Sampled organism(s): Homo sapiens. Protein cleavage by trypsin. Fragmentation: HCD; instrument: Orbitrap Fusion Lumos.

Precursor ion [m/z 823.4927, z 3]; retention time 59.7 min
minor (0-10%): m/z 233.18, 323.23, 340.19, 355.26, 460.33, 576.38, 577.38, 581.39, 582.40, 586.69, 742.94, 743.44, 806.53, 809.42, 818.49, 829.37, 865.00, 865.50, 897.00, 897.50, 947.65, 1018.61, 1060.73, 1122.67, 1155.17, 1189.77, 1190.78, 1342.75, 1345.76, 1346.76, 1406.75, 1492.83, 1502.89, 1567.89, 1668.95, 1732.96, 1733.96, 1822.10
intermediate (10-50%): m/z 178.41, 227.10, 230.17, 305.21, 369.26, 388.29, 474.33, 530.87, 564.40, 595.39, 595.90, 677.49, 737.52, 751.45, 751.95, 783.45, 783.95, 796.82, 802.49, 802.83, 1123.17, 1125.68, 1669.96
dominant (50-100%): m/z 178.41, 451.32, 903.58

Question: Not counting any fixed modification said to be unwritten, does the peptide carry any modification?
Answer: Yes. Mods: a TMTpro tag on the N-terminus, a TMTpro tag on K1, oxidation on M6 and a TMTpro tag on K13.

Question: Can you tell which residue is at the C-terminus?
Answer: K (lysine).

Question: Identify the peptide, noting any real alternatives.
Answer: (tmtpro)-K(tmtpro)PLLEM(ox)NDPELLK(tmtpro)
Match confidence: 99%

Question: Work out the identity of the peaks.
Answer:
  305.21 cleaved tag
  340.19 int(PEL)
  369.26 b1(2+)
  451.32 y1
  474.33 b3(2+)
  530.87 b4(2+)
  564.40 y2
  595.39 b5(2+)
  595.90 b5(2+)+i
  677.49 y3
  737.52 b1
  783.45 b8(2+)
  783.95 b8(2+)+i
  806.53 y4
  903.58 y5
  947.65 b3
  1018.61 y6
  1060.73 b4
  1189.77 b5
  1190.78 b5+i